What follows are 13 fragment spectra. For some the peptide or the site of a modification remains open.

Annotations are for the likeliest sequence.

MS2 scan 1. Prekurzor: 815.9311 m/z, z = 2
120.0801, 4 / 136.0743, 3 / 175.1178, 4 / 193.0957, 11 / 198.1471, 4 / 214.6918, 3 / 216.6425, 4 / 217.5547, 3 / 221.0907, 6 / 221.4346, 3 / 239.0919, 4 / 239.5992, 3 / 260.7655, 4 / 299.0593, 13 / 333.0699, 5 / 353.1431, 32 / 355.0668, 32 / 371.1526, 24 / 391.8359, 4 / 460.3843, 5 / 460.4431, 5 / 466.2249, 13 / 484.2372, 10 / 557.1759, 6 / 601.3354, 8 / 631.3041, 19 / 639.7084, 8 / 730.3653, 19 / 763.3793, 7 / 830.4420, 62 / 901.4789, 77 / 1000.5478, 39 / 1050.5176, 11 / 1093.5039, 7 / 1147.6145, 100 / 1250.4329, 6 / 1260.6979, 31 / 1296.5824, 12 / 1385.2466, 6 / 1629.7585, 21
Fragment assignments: 175.1178 -> y1 +R | 601.3354 -> y6 | 830.4420 -> y9 +GAT | 901.4789 -> y10 +A | 1000.5478 -> y11 +V | 1147.6145 -> y12 +F | 1260.6979 -> y13 +I | 371.1526 -> b4 | 484.2372 -> b5 +I | 631.3041 -> b6 +F | 730.3653 -> b7 +V | 353.1431 -> b4-H2O | 466.2249 -> b5-H2O | 120.0801 -> imm. F
Best candidate: DPGTIFVAGATGQAGIR
Reliability: 90%
Alternatives: n/a
Theoretical neutral mass: 1629.8475 Da
Precursor mass error: +0.1 ppm
Explained intensity: 69%
Bonds covered: 7 of 16
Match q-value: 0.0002
Observed mass: 1629.848 Da

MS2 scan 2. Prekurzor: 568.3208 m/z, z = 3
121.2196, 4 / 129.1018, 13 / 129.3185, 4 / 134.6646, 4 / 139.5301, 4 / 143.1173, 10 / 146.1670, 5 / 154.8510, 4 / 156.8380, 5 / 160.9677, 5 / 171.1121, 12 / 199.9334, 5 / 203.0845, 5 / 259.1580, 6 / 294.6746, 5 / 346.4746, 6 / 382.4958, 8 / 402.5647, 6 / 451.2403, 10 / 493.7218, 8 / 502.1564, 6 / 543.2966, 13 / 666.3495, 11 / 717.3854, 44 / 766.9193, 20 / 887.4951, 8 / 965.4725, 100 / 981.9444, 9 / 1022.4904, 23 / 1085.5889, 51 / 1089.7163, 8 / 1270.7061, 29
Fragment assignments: 887.4951 -> y8 | 1085.5889 -> y10 +PT | 543.2966 -> y10(2+) | 1270.7061 -> y12 +GK | 717.3854 -> y13(2+) +Y | 766.9193 -> y14(2+) +V | 171.1121 -> b2 +GI | 129.1018 -> y1-H2O | 143.1173 -> a2
Best candidate: GIVYGKPTNQGVTQLK
Reliability: 90%
Alternatives: n/a
Theoretical neutral mass: 1701.9414 Da
Precursor mass error: -0.5 ppm
Explained intensity: 44%
Bonds covered: 5 of 15
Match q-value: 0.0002
Observed mass: 1701.941 Da

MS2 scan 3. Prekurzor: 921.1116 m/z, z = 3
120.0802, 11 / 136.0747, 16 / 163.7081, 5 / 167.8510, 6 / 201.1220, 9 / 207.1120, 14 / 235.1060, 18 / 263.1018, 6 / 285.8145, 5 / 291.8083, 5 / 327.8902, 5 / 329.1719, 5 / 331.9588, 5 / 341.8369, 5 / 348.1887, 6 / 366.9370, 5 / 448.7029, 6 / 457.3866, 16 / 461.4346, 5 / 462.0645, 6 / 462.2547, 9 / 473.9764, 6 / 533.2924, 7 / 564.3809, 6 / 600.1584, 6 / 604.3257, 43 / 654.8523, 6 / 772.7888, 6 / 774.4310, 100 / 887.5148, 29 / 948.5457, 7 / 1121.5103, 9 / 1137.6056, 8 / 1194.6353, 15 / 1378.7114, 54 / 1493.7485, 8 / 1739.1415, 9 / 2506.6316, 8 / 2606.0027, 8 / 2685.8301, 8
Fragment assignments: 462.2547 -> y4 | 533.2924 -> y5 +A | 604.3257 -> y6 +A | 774.4310 -> y8 +GI | 887.5148 -> y9 +L | 1137.6056 -> y11 +SY | 1194.6353 -> y12 +G | 1378.7114 -> y14 +PS | 1493.7485 -> y15 +D | 235.1060 -> b2 +SF | 348.1887 -> b3 +L | 1121.5103 -> b11 | 207.1120 -> a2 | 201.1220 -> internal LS | 263.1018 -> internal FD | 120.0802 -> imm. F | 136.0747 -> imm. Y
Best candidate: SFLSADANSVEFDPSGSYLGIAASDIK
Reliability: 90%
Alternatives: n/a
Theoretical neutral mass: 2760.3130 Da
Precursor mass error: -0.0 ppm
Explained intensity: 70%
Bonds covered: 12 of 26
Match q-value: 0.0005
Observed mass: 2760.313 Da

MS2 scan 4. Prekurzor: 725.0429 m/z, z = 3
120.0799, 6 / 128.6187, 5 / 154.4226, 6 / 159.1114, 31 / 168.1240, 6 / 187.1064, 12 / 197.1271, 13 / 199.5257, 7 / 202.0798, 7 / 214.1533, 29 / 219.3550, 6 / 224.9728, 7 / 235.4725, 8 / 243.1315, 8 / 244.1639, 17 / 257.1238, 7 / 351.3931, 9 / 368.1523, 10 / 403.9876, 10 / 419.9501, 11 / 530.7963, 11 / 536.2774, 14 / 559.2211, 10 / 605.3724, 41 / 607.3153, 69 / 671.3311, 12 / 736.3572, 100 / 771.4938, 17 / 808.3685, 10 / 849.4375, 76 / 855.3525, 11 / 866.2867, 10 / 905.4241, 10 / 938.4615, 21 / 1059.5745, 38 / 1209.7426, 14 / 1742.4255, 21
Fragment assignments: 536.2774 -> y5 | 607.3153 -> y6 +A | 736.3572 -> y7 +E | 849.4375 -> y8 +L | 1059.5745 -> y10 +PL | 187.1064 -> b2 +SV | 671.3311 -> b6 | 159.1114 -> a2 | 202.0798 -> internal SN | 243.1315 -> internal LE | 257.1238 -> internal QQ | 120.0799 -> imm. F
Best candidate: SVEQQVLESNPLLEAFGNAK
Reliability: 90%
Alternatives: n/a
Theoretical neutral mass: 2172.1063 Da
Precursor mass error: +0.3 ppm
Explained intensity: 54%
Bonds covered: 7 of 19
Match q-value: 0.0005
Observed mass: 2172.107 Da

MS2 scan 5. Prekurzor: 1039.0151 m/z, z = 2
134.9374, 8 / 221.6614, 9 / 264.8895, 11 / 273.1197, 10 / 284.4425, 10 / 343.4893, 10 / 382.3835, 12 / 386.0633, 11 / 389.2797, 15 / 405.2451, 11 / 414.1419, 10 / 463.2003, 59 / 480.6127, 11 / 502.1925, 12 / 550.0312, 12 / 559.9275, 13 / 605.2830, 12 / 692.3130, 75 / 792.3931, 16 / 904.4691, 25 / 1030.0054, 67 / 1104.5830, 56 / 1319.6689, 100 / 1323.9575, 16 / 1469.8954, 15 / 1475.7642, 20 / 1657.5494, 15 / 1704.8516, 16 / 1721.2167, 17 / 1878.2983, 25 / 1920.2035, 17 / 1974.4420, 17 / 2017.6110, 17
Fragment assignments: 605.2830 -> y7 | 692.3130 -> y8 +S | 904.4691 -> y10 +LV | 1104.5830 -> y12 +SI | 1319.6689 -> y14 +SQ | 1475.7642 -> y16 +GV | 1704.8516 -> y18 +ND | 1030.0054 -> precursor-H2O(2+) | 273.1197 -> internal SGAG
Best candidate: QMINDGVSQSILVSGESGAGK
Reliability: 75%
Alternatives: QMVNEGVSQSILVSGESGAGK [10%]
More than one sequence is compatible with the scan.
Observed mass: 2076.016 Da

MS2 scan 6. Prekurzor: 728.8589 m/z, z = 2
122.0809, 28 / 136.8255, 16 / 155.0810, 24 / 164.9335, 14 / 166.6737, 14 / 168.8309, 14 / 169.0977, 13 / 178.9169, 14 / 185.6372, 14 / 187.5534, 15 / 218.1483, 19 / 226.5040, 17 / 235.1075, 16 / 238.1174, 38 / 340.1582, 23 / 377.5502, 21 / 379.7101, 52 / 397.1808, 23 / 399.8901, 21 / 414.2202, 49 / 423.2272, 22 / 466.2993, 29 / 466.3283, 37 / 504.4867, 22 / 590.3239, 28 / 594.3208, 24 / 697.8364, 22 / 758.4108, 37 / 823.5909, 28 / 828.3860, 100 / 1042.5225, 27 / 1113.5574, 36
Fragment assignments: 218.1483 -> y2 +AK | 594.3208 -> y6 | 828.3860 -> y8 +SM[Oxidation] | 1042.5225 -> y10 +TL | 1113.5574 -> y11 +A | 397.1808 -> b6-H2O
Best candidate: AGAGSATLSM[Oxidation]AYAAAK
Reliability: 90%
Alternatives: n/a
Theoretical neutral mass: 1455.7028 Da
Precursor mass error: +0.3 ppm
Explained intensity: 27%
Bonds covered: 5 of 15
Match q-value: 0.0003
Observed mass: 1455.703 Da

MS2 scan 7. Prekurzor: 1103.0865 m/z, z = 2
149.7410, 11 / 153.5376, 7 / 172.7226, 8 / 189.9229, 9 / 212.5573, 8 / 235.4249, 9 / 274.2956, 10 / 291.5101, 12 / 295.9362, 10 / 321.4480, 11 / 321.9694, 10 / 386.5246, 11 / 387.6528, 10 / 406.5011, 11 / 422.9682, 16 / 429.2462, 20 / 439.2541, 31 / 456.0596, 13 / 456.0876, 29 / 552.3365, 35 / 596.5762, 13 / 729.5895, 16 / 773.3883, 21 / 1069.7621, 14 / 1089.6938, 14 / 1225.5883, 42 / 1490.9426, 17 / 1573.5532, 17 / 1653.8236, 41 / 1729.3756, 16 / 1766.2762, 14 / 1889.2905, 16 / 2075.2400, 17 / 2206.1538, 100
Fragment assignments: 1225.5883 -> y12 | 1653.8236 -> y16 | 552.3365 -> b5
Best candidate: IPLLDPFAIATTTEQSSSSVK
Reliability: 60%
Alternatives: n/a
Observed mass: 2204.158 Da

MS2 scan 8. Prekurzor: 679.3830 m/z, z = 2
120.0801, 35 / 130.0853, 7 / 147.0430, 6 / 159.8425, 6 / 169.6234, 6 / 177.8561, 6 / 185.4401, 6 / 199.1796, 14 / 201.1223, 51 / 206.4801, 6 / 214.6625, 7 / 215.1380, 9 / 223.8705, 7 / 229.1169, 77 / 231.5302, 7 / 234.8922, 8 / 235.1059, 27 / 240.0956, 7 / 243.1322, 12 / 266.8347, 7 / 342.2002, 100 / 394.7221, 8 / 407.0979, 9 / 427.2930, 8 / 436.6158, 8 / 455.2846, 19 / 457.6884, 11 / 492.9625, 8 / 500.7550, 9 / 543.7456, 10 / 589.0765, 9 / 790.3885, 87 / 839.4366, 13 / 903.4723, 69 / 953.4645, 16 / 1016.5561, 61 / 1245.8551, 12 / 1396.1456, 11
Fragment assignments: 790.3885 -> y8 | 903.4723 -> y9 +L | 1016.5561 -> y10 +L | 229.1169 -> b2 +DL | 342.2002 -> b3 +I | 455.2846 -> b4 +L | 130.0853 -> y1-NH3 | 201.1223 -> a2
Best candidate: DLILLGATAVEDK
Reliability: 90%
Alternatives: n/a
Theoretical neutral mass: 1356.7500 Da
Precursor mass error: +1.0 ppm
Explained intensity: 60%
Bonds covered: 4 of 12
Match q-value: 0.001
Observed mass: 1356.751 Da

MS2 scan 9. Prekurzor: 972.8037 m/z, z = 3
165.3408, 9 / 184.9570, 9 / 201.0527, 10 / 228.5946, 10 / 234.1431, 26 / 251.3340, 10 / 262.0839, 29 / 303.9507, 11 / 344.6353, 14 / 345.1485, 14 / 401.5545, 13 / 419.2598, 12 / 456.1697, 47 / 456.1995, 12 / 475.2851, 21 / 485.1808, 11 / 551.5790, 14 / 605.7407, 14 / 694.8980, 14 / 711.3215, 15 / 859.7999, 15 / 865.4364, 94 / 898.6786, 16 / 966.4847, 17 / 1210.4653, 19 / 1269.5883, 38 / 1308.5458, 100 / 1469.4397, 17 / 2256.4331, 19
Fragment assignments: 234.1431 -> y2 +SK | 475.2851 -> y5 +AGI | 865.4364 -> y9 | 966.4847 -> y10 +T | 1269.5883 -> y13 +DST | 262.0839 -> b2 +NM[+15.9949] | 1308.5458 -> b13
Best candidate: NM[+15.9949]ITGTSQADCAVLIIDSTTGGFEAGISK
Reliability: 90%
Alternatives: n/a
Observed mass: 2915.389 Da

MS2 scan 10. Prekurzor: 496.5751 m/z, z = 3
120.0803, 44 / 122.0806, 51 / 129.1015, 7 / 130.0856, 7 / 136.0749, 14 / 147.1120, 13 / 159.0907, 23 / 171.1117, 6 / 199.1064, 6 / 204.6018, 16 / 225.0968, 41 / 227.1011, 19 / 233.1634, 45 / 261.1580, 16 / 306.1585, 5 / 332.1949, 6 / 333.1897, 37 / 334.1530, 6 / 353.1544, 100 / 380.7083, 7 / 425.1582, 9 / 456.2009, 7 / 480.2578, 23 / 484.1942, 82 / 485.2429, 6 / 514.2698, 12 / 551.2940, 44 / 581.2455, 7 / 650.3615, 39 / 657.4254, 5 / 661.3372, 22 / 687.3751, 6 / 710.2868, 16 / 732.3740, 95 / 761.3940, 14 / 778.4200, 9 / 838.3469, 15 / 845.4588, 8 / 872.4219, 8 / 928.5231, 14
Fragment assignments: 147.1120 -> y1 +K | 333.1897 -> y2 +W | 480.2578 -> y3 +F | 551.2940 -> y4 +A | 650.3615 -> y5 +V | 778.4200 -> y6 +Q | 225.0968 -> b2 +SH | 353.1544 -> b3 +Q | 484.1942 -> b4 +M | 581.2455 -> b5 +P | 710.2868 -> b6 +E | 838.3469 -> b7 +Q | 129.1015 -> y1-H2O | 130.0856 -> y1-NH3 | 761.3940 -> y6-NH3 | 456.2009 -> a4 | 171.1117 -> internal VA | 199.1064 -> internal PE-CO | 227.1011 -> internal PE | 306.1585 -> internal FW-CO | 334.1530 -> internal FW | 120.0803 -> imm. F | 159.0907 -> imm. W
Best candidate: SHQMPEQVAFWK
Reliability: 99%
Alternatives: n/a
Theoretical neutral mass: 1486.7027 Da
Precursor mass error: +0.5 ppm
Explained intensity: 63%
Bonds covered: 10 of 11
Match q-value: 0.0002
Observed mass: 1486.703 Da

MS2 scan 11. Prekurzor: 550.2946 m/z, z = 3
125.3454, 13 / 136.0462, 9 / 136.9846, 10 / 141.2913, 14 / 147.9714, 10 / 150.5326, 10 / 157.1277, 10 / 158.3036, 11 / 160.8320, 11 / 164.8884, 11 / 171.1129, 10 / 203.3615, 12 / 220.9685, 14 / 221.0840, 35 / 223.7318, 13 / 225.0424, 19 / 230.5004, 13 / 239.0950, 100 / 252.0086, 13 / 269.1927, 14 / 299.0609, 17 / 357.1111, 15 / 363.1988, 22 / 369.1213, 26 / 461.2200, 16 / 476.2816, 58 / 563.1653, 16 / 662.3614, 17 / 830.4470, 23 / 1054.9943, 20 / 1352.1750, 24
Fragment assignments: 363.1988 -> y3 +TSR | 476.2816 -> y4 +I | 662.3614 -> y5 +W | 830.4470 -> y7 +PA
Best candidate: YALQTLEPAWITSR
Reliability: 90%
Alternatives: n/a
Theoretical neutral mass: 1647.8621 Da
Precursor mass error: -0.1 ppm
Explained intensity: 20%
Bonds covered: 4 of 13
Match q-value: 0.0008
Observed mass: 1647.862 Da

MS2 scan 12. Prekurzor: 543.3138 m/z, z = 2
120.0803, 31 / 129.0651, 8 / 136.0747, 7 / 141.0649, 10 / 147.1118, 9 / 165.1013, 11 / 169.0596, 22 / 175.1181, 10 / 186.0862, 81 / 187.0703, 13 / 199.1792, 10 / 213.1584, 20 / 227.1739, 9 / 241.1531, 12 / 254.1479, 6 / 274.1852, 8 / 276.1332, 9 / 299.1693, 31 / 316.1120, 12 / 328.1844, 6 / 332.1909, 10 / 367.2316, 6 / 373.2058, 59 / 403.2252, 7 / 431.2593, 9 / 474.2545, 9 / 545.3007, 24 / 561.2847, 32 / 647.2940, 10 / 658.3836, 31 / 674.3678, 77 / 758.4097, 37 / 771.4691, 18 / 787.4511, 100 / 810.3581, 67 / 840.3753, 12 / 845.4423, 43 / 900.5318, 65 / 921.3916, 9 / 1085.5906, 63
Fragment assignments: 147.1118 -> y1 +K | 373.2058 -> y3 +PE | 474.2545 -> y4 +T | 561.2847 -> y5 +S | 674.3678 -> y6 +I | 787.4511 -> y7 +I | 900.5318 -> y8 +I | 186.0862 -> b2 +GQ | 299.1693 -> b3 +I | 169.0596 -> b2-NH3 | 199.1792 -> internal II-CO | 227.1739 -> internal II
Best candidate: GQIIISTPEK
Reliability: 99%
Alternatives: n/a
Theoretical neutral mass: 1084.6128 Da
Precursor mass error: +0.2 ppm
Explained intensity: 50%
Bonds covered: 7 of 9
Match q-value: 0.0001
Observed mass: 1084.613 Da

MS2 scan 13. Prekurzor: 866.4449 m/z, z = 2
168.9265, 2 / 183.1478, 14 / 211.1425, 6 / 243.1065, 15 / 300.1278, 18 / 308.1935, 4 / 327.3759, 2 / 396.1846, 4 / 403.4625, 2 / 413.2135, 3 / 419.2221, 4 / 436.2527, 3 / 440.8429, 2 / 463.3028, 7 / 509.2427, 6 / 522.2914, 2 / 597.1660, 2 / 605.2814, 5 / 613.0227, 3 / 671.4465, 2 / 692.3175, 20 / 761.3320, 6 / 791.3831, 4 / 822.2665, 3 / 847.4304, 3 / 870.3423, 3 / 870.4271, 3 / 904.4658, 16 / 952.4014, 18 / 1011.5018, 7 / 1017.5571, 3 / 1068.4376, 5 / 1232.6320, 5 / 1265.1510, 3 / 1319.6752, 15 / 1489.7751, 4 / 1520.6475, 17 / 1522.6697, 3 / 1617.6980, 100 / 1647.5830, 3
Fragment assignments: 419.2221 -> y5 | 605.2814 -> y7 +GE | 692.3175 -> y8 +S | 791.3831 -> y9 +V | 904.4658 -> y10 +L | 1017.5571 -> y11 +I | 1232.6320 -> y13 +QS | 1319.6752 -> y14 +S | 1489.7751 -> y16 +GI | 243.1065 -> b2 +NQ | 300.1278 -> b3 +G | 413.2135 -> b4 +I | 396.1846 -> b4-NH3
Best candidate: NQGISQSILVSGESGAGK
Reliability: 99%
Alternatives: n/a
Theoretical neutral mass: 1730.8799 Da
Precursor mass error: -2.7 ppm
Explained intensity: 33%
Bonds covered: 10 of 17
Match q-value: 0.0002
Observed mass: 1730.875 Da

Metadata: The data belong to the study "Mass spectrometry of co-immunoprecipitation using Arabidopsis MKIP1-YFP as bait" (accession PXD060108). Derived from Arabidopsis thaliana. Co-immunoprecipitation with anti-YFP beads coupled to shotgun proteomics was used to identify proteins bound to the plastid protein MKIP1 in Arabidopsis lines expressing MKIP1-YFP, with untransformed wild-type (Col-0) plants as controls. Three independent experiments with multiple replicate plants were analysed separately. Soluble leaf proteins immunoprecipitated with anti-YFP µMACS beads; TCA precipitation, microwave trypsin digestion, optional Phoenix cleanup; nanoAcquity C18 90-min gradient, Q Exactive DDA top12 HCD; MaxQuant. The sample was digested using trypsin. The peptides were measured on Q Exactive. Multiply charged fragments may be listed at their singly charged m/z, since the data were charge-deconvoluted.